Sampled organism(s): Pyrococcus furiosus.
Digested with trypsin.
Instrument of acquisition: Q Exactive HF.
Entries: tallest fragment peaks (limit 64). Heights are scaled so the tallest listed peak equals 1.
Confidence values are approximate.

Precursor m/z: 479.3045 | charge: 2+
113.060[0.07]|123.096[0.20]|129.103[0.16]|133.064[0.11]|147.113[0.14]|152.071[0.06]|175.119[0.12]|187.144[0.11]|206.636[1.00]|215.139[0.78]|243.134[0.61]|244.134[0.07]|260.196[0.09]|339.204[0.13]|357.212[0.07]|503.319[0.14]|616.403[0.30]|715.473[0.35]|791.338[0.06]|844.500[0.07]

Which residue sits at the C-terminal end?
Lysine (K)

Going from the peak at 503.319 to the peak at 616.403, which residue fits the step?
Peak-to-peak difference 113.084; matches leucine or isoleucine (L/I), residue mass 113.084.

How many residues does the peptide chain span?
It contains 9 residues.

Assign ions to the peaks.
147.113: y(1)
260.196: y(2)
503.319: y(5)
616.403: y(6)
715.473: y(7)
243.134: b(2)
129.103: y(1)-H2O
215.139: a(2)
357.212: int(VLGS)
244.134: b(2) isotope

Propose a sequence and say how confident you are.
LEVLGSVLK
Match probability: 99%